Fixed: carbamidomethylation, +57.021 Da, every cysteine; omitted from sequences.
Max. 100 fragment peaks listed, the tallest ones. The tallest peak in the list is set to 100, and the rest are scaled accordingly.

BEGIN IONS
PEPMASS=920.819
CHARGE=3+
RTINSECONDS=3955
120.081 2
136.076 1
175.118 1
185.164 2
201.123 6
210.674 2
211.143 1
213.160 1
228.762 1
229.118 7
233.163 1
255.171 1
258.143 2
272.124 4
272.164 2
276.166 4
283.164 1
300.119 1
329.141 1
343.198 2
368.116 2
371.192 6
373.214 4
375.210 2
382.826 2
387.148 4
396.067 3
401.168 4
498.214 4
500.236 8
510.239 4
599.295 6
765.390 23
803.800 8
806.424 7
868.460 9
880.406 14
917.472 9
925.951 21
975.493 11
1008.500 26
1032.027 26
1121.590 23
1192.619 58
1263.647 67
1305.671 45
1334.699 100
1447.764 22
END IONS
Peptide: DLVDGVVLVDNSSIAAAIKDVFNETR
Confidence: 0.99
Formula: C120H198N32O42; Precursor neutral mass: 2759.435 Da
Assigned peaks: 120.081 (immonium F), 175.118 (y1), 185.164 (int. LV-CO), 201.123 (a2), 213.160 (int. LV), 229.118 (b2), 272.124 (int. VDG), 276.166 (y2), 329.141 (int. VDN), 343.198 (int. KDV), 371.192 (int. VDGV), 500.236 (b5), 599.295 (b6), 765.390 (y6), 868.460 (y16^2), 880.406 (y7), 925.951 (y17^2), 975.493 (y18^2), 1008.500 (y8), 1032.027 (y19^2), 1121.590 (y9), 1192.619 (y10), 1263.647 (y11), 1334.699 (y12), 1447.764 (y13)

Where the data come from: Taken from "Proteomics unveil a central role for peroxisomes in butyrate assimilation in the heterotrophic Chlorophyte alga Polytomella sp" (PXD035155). This sample is of Polytomella sp. SAG 198.80 origin. Sample details: strain: SAG 198.80; material: cells; medium: HBP medium with butyrate (1 gC/L); time: exponential growth phase. Proteolysis was carried out with trypsin. Instrument for these spectra: Q Exactive HF.